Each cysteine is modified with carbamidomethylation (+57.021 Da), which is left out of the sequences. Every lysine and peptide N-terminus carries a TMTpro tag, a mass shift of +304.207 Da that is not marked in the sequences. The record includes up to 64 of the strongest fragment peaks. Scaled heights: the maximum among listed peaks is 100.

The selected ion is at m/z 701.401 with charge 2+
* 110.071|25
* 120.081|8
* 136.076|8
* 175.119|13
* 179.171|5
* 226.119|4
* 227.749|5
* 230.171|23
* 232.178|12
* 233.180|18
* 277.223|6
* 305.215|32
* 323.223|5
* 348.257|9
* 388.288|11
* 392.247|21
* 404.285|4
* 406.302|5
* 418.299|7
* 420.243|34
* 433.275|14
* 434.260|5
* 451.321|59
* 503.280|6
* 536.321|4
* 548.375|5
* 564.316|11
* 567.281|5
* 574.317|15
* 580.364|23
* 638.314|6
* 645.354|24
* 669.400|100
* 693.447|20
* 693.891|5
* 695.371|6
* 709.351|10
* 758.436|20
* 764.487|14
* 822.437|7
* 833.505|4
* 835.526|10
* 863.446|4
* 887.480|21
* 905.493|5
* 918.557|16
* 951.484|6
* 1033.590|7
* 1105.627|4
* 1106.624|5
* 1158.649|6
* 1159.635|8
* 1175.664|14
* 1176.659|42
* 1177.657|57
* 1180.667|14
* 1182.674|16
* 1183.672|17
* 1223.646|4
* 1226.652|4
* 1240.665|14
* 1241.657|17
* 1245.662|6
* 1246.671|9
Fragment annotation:
- y1 +K, 451.321
- y2 +E, 580.364
- y3 +L, 693.447
- y4 +A, 764.487
- y5 +A, 835.526
- b1 +D, 420.243
- b2 +M(ox), 567.281
- b3 +A, 638.314
- b4 +A, 709.351
- b5 +L, 822.437
- b6 +E, 951.484
- y6-CH4SO, 918.557
- b2-CH4SO, 503.280
- b3-CH4SO, 574.317
- b4-CH4SO, 645.354
- b5-CH4SO, 758.436
- b6-CH4SO, 887.480
- a1, 392.247
- parent-CH4SO²⁺, 669.400
- tag ion, 305.215
Best candidate: DM(ox)AALEK [very high]
PTMs: oxidation on M2; Molecular formula: C48[13C]14H106N10[15N]4O19S; Monoisotopic mass: 1400.7830 Da; Share of listed intensity explained: 49%; Bonds covered: 6 of 6

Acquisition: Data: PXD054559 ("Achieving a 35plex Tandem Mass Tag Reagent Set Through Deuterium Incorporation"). Origin (species): Homo sapiens. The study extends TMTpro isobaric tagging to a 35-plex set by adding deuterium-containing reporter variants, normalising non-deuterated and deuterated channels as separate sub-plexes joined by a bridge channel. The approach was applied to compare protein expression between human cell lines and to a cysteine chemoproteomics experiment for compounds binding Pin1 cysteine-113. Sample details: material: cells. The proteins had been digested by trypsin. Fragmentation mode: HCD.